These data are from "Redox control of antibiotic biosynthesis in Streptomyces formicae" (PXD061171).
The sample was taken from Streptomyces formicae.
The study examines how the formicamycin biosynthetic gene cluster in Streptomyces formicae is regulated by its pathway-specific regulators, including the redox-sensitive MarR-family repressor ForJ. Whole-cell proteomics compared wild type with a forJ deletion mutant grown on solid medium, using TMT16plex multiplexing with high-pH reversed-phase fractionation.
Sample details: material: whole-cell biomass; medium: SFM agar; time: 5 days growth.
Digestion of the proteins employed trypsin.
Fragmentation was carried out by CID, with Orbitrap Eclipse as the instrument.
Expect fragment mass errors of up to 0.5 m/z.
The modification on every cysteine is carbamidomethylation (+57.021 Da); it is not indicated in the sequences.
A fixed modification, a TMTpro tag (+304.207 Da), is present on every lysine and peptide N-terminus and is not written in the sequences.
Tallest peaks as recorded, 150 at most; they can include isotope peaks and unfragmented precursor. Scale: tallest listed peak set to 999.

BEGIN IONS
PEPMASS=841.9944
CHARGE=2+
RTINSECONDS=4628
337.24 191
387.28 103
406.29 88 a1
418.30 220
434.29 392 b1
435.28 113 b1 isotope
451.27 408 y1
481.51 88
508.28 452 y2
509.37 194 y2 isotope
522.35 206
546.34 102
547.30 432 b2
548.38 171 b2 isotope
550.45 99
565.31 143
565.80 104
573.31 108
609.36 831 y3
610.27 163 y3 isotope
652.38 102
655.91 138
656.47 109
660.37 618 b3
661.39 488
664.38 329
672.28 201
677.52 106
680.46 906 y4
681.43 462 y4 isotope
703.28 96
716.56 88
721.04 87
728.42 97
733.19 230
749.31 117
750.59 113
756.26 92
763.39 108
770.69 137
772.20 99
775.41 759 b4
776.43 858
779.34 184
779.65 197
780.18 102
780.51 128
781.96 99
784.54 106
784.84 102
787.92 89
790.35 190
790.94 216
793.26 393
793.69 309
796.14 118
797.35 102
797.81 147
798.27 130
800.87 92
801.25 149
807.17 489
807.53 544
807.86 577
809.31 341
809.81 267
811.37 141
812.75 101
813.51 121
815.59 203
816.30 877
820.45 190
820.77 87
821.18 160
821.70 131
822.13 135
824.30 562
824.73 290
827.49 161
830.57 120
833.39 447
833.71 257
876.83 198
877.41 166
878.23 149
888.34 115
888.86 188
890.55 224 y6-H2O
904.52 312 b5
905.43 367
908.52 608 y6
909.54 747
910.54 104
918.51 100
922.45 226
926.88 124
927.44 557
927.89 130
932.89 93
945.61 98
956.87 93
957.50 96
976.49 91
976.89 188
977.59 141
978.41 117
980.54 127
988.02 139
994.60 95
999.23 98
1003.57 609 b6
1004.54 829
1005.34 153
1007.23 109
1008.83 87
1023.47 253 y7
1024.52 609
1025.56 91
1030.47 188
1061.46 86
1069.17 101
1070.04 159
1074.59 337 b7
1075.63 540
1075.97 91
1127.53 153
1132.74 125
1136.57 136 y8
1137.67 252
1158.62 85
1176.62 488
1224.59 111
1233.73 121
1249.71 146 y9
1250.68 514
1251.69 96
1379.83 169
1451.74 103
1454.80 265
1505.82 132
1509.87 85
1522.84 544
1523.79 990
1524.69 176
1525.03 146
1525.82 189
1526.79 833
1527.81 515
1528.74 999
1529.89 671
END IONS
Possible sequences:
  ELLDEVATGK [almost certain, 99%]
Elemental formula: C62[13C]14H129N13[15N]4O24
Mass error: -0.3 ppm
Share of listed intensity explained: 23%
Bonds covered: 9 of 9
Neutral mass: 1681.974 Da